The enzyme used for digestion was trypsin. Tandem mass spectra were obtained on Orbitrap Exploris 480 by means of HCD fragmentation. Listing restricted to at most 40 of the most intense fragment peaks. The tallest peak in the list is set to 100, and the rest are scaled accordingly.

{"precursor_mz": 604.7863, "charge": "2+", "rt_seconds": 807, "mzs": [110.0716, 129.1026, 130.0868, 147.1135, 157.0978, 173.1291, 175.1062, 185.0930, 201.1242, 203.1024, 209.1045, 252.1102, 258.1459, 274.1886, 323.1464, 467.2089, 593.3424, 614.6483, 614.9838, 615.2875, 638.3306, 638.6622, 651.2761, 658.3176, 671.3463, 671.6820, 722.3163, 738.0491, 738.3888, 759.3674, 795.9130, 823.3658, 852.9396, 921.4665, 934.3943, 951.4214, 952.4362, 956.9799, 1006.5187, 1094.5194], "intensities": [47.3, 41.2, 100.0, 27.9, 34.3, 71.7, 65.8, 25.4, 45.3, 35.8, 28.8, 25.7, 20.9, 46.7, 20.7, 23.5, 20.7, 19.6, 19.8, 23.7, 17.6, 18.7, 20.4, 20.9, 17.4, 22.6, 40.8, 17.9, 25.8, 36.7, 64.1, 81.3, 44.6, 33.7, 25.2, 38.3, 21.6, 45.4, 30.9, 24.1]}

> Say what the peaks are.
274.1886 y2 +VR, 651.2761 y5 +M(ox)DD, 722.3163 y6 +A, 823.3658 y7 +T, 951.4214 y8 +Q, 258.1459 b3 +SGL, 658.3176 y6-CH4SO, 759.3674 y7-CH4SO, 934.3943 y8-NH3, 467.2089 y8-H2O++

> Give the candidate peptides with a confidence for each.
SGLQTAM(ox)DDVR
Reliability: firm

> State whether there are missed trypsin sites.
Count: 0.

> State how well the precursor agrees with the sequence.
Error +6.4 ppm vs. calculated m/z 604.7824.

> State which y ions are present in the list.
y2, y5, y6, y7 and y8.